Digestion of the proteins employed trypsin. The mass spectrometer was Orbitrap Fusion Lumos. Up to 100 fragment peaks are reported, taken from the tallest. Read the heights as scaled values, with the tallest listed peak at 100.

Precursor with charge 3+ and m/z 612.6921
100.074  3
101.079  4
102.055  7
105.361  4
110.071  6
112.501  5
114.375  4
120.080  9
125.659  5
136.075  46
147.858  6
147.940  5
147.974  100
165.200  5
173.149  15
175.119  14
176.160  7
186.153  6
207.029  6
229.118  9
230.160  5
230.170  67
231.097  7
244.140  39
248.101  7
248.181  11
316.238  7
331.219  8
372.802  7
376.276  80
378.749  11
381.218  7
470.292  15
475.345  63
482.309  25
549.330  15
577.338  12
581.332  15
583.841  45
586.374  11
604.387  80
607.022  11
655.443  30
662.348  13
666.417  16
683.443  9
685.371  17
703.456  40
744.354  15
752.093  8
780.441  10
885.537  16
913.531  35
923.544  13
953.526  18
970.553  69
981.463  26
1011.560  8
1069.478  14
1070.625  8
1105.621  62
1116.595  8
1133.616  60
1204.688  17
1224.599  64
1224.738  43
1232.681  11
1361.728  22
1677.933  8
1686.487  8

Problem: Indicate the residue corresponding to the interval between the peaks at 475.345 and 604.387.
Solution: They sit 129.042 apart, and that matches glutamate (E) (residue mass 129.043).

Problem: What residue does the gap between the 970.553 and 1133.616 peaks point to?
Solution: That is a gap of 163.063, so it matches tyrosine (Y) (residue mass 163.063).

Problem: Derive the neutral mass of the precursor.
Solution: 1835.054 Da, the result of (m/z minus 1.00728) times 3.

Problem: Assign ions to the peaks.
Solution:
376.276  y1 +K[TMT6plex]
475.345  y2 +V
604.387  y3 +E
703.456  y4 +V
923.544  y6 +GY
683.443  b4
913.531  b6 +TE
970.553  b7 +G
1133.616  b8 +Y
1232.681  b9 +V
1361.728  b10 +E
586.374  y3-H2O
470.292  b2-NH3
666.417  b4-NH3
953.526  b7-NH3
1116.595  b8-NH3
655.443  a4
885.537  a6
1105.621  a8
1204.688  a9
607.022  precursor-NH3^3
229.118  internal-VE
231.097  internal-TE
102.055  imm. E
136.075  imm. Y
230.170  cleaved tag

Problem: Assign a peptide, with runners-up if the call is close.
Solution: [TMT6plex]-RTPVTEGYVEVK[TMT6plex] (99%)

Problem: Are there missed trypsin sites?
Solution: Cleavage was missed after R1, for a total of 1.

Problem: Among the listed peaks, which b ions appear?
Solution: b4, b6, b7, b8, b9 and b10.